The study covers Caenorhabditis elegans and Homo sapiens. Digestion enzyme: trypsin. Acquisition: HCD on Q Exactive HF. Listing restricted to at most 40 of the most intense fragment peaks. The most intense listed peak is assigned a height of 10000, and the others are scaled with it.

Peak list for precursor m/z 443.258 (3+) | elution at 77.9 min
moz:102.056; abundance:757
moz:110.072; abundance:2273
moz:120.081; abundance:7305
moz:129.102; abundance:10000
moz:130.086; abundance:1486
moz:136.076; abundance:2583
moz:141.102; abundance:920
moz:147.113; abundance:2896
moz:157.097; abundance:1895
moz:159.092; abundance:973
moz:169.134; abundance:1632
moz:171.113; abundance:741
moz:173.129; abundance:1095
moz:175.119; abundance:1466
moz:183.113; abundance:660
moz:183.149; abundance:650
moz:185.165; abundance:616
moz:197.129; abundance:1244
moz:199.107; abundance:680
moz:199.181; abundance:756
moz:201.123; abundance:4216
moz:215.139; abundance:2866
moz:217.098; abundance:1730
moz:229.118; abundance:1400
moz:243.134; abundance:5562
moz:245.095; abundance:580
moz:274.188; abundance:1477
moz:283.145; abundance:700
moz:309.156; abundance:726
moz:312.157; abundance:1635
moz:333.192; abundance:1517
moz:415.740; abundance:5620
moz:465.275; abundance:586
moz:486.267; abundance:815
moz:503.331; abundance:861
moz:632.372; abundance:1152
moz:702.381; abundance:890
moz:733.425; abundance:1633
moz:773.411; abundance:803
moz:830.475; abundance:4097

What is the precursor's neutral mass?
By the relation M = (m/z − 1.00728) × 3, M is 1326.752 Da.

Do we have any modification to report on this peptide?
No reportable modification.

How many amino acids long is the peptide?
12 residues in total.

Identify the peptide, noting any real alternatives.
GVLEVPTESIRK - very high

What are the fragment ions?
a2 129.102
y7++ 415.740
y7 830.475
y1 147.113
b2 157.097
y6 733.425
y1-NH3 130.086
y5 632.372
y4 503.331
internal-ESIR 486.267
immonium E 102.056
y8++ 465.275

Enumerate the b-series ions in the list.
b2.

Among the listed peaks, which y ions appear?
y1, y4, y5, y6, y7 and y8.

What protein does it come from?
Dynamin-like GTPase OPA1, mitochondrial (eat-3, Q18965, Caenorhabditis elegans), residues 826 to 837.

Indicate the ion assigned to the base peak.
m/z 129.102 is a2: the first 2 residues (GV), charge 1+, minus CO.